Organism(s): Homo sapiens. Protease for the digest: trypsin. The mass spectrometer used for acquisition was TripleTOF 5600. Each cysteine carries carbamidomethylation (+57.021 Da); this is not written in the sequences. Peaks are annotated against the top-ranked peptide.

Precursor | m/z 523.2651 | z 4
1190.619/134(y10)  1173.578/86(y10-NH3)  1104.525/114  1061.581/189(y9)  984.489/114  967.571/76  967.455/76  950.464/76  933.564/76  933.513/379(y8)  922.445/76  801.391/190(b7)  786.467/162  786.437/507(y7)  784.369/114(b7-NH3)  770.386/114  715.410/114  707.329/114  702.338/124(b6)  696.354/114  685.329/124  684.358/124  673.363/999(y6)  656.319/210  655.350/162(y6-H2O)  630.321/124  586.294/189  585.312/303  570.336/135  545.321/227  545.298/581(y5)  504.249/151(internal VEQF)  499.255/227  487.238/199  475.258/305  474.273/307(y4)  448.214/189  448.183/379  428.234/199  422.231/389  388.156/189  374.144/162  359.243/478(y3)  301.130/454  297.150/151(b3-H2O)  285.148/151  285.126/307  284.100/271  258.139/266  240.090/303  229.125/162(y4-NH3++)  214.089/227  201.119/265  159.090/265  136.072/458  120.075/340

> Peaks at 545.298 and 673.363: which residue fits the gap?
They sit 128.065 apart, and that matches glutamine (Q) (residue mass 128.059).

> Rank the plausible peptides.
NTVLCNVVEQFLQADLAR, 99%

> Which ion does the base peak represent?
For m/z 673.363, the assignment is y6: the last 6 residues (QADLAR), charge 1+.

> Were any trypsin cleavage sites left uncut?
Missed cleavages: none.